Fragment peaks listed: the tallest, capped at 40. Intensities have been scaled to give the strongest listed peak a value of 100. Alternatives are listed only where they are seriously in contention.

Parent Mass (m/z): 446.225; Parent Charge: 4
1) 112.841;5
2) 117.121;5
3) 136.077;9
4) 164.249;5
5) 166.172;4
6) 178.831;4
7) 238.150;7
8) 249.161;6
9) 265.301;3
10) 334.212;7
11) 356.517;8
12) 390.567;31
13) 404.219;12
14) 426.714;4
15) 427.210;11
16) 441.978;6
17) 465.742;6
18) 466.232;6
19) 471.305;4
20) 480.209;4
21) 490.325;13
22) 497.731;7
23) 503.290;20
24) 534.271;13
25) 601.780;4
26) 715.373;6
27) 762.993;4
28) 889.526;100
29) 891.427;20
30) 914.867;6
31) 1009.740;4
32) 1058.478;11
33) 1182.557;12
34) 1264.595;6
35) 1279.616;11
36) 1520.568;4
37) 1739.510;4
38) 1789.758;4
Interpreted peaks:
503.290 → b2
490.325 → y3
534.271 → y7 2+
404.219 → b1
1182.557 → y8
427.210 → y9 3+
1279.616 → y9
356.517 → y7 3+
465.742 → y6 2+
441.978 → precursor-NH3 4+
715.373 → b4
426.714 → b5 2+
ID: [TMT6plex]-C[Propionamide]VPN[Deamidated]HC[Propionamide]EHGGK[TMT6plex]
Certainty: secure, 98%
Modifications: a TMT 6/10/11-plex tag on the N-terminus, propionamide on C1, deamidation on N4, propionamide on C6 and a TMT 6/10/11-plex tag on K11; Elemental formula: C69[13C]8H122N20[15N]2O22S2; Theoretical neutral mass: 1780.8755 Da; Share of listed intensity explained: 31%; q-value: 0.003; Source protein: Contactin-associated protein-like 2 (Cntnap2, Q9CPW0); Position in protein: 558-568; Precursor neutral mass: 1780.871 Da; Order not shown by the fragments: C6-H8, G9-K11

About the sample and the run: The sample originates from Mus musculus. Conditions of this sample: material: brain myelin; mixed conditions: wild type and FA2H knockout at 6, 13 and 17 months. The peptides come from proteins digested with trypsin. The experiment used LTQ Orbitrap Velos as its mass spectrometer. Where isotope peaks gave a fragment's charge, it was converted to its singly charged m/z.